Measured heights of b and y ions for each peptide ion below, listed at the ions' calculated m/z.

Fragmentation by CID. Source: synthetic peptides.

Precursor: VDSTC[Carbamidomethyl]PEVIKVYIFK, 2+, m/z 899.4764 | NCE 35
```text
1235.740 [100%] [y10]
792.429 [92%] [y13^2]
698.389 [22%] [y11^2]
797.492 [19%] [y6]
849.942 [17%] [y14^2]
570.329 [14%] [y4]
910.576 [14%] [y7]
1504.772 [13%] [b13]
1228.624 [10%] [b11]
748.913 [10%] [y12^2]
618.374 [9%] [y10^2]
1395.771 [9%] [y11]
826.424 [9%] [b14^2]
669.397 [8%] [y5]
294.181 [7%] [y2]
1391.688 [6%] [b12]
1009.644 [6%] [y8]
1001.461 [6%] [b9]
407.265 [5%] [y3]
563.213 [5%] [b5]
1651.840 [5%] [b14]
888.377 [5%] [b8]
1138.687 [4%] [y9]
789.308 [4%] [b7]
1129.556 [2%] [b10]
696.347 [2%] [b12^2]
565.282 [1%] [b10^2]
1496.818 [1%] [y12]
505.326 [1%] [y8^2]
1583.850 [1%] [y13]
403.182 [1%] [b4]
660.266 [1%] [b6]
302.135 [1%] [b3]
614.816 [1%] [b11^2]
```

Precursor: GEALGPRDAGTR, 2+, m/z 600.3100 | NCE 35
```text
404.225 [100%] [y4]
796.395 [99%] [b8]
507.278 [90%] [y10^2]
258.108 [7%] [b3]
1025.501 [6%] [b11]
187.071 [4%] [b2]
519.252 [4%] [y5]
415.217 [3%] [y8^2]
471.759 [3%] [y9^2]
681.368 [3%] [b7]
175.119 [2%] [y1]
386.707 [2%] [y7^2]
867.432 [2%] [b9]
924.453 [2%] [b10]
333.188 [1%] [y3]
942.512 [1%] [y9]
371.193 [1%] [b4]
829.427 [1%] [y8]
276.167 [1%] [y2]
398.701 [1%] [b8^2]
571.799 [1%] [y11^2]
428.214 [1%] [b5]
513.254 [1%] [b11^2]
772.406 [1%] [y7]
434.220 [1%] [b9^2]
341.188 [1%] [b7^2]
525.267 [1%] [b6]
338.180 [1%] [y6^2]
675.353 [1%] [y6]
1013.549 [1%] [y10]
1142.591 [1%] [y11]
```

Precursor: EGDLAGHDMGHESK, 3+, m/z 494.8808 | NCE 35
```text
534.730 [100%] [y10^2]
344.658 [53%] [y6^2]
499.211 [50%] [y9^2]
500.246 [19%] [y4]
234.145 [15%] [y2]
591.272 [15%] [y11^2]
543.241 [13%] [b6]
625.249 [8%] [b12^2]
668.765 [8%] [b13^2]
648.786 [8%] [y12^2]
557.268 [7%] [y5]
486.219 [7%] [b5]
470.701 [6%] [y8^2]
398.167 [5%] [b8^2]
402.171 [3%] [y7^2]
803.335 [3%] [y7]
363.187 [3%] [y3]
463.687 [3%] [b9^2]
688.308 [3%] [y6]
677.296 [2%] [y13^2]
250.627 [2%] [y4^2]
279.138 [2%] [y5^2]
560.727 [1%] [b11^2]
302.098 [1%] [b3]
415.182 [1%] [b4]
340.654 [1%] [b7^2]
795.327 [1%] [b8]
187.071 [1%] [b2]
147.113 [1%] [y1]
492.198 [1%] [b10^2]
680.300 [1%] [b7]
```

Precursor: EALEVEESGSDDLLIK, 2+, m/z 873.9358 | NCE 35
```text
1205.590 [100%] [y11]
860.472 [73%] [y8]
947.504 [72%] [y9]
1076.547 [54%] [y10]
1304.658 [41%] [y12]
800.367 [30%] [b7]
1600.759 [28%] [b15]
773.896 [25%] [y14^2]
803.451 [23%] [y7]
671.325 [19%] [b6]
1487.675 [18%] [b14]
542.282 [18%] [b5]
1433.701 [13%] [y13]
716.419 [13%] [y6]
1374.591 [11%] [b13]
887.399 [11%] [b8]
601.392 [10%] [y5]
944.421 [10%] [b9]
443.214 [10%] [b4]
717.354 [9%] [y13^2]
373.281 [8%] [y3]
486.365 [7%] [y4]
1031.453 [6%] [b10]
809.415 [6%] [y15^2]
1261.507 [6%] [b12]
1146.480 [5%] [b11]
314.171 [4%] [b3]
260.197 [4%] [y2]
1546.785 [2%] [y14]
603.298 [1%] [y11^2]
474.256 [1%] [y9^2]
```